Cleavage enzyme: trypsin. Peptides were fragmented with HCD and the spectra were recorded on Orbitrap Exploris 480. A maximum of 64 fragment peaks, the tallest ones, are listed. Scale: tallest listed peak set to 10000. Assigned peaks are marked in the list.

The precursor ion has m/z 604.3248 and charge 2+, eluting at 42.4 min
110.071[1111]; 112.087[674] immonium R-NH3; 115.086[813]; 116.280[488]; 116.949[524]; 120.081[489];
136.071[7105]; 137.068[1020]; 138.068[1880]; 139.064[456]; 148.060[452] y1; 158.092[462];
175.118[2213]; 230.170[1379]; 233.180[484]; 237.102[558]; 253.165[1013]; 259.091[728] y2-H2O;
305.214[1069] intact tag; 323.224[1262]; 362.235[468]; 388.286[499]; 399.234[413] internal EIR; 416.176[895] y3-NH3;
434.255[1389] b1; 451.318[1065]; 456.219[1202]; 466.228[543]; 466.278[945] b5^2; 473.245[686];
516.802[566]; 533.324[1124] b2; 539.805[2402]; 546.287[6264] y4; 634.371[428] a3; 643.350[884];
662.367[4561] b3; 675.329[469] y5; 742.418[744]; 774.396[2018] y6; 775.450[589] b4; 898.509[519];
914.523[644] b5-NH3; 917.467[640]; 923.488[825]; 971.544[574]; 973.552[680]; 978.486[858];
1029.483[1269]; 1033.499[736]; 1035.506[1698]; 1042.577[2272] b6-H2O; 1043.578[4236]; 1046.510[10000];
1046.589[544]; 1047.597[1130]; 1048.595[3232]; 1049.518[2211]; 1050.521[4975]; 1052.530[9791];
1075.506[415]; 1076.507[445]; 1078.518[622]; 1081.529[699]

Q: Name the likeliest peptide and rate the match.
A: [TMTpro]-EVEIREE
Match probability: 0.99
Next best: nothing close

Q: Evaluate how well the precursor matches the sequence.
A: A theoretical m/z of 604.3281 puts the error at -5.5 ppm.

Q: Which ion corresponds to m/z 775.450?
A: What appears at m/z 775.450 is b4, namely the first 4 residues (EVEI), charge 1+.